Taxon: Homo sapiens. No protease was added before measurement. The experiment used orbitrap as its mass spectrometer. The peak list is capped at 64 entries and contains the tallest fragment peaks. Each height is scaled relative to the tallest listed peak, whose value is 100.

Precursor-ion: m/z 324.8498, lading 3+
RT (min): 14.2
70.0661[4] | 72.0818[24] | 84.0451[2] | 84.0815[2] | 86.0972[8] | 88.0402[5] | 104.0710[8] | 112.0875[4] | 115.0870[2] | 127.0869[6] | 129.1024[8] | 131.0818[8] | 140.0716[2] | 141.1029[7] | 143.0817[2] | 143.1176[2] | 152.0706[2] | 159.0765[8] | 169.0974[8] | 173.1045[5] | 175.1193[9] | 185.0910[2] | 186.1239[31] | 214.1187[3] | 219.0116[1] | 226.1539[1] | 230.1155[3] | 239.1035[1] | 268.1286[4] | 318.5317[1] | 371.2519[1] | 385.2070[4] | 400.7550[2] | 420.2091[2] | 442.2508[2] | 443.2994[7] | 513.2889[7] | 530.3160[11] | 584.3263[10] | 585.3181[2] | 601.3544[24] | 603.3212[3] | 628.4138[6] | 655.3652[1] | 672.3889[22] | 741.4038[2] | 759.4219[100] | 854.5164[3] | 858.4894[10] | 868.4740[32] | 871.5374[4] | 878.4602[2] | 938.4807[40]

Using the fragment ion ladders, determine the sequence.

Given a precursor m/z of 324.8498 and a charge of 3+, the neutral mass equals 971.528 Da.

The y ladder begins at 19.018 (water plus a proton) and is read from the C-terminus:
y1 175.1193: +156.1015 = R
y 530.3160: +355.1967 = a stretch of undetermined residues
y 601.3544: +71.0384 = A
y 672.3889: +71.0345 = A
y 759.4219: +87.0330 = S
y 858.4894: +99.0675 = V
Step from the final y ion to the whole peptide (MH+): 114.05 = N

Result: NVSAA[355.1967 Da]R, incomplete where a mass is shown.

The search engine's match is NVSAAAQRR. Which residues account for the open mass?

AQR weighs 355.197, for the gap of 355.1967.
Total: 971.526 Da calculated, 971.528 Da from the precursor.

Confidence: 99%
Matched peaks: 175.1193 y1 +R | 530.3160 y4 +AQR | 601.3544 y5 +A | 672.3889 y6 +A | 759.4219 y7 +S | 858.4894 y8 +V | 214.1187 b2 +NV | 442.2508 y3-17 | 513.2889 y4-17 | 584.3263 y5-17 | 655.3652 y6-17 | 186.1239 a2 | 115.0870 int AA-28 | 131.0818 int SA-28 | 143.0817 int AA | 159.0765 int SA | 230.1155 int SAA | 72.0818 V immonium | 84.0451 Q-17 immonium | 112.0875 R-17 immonium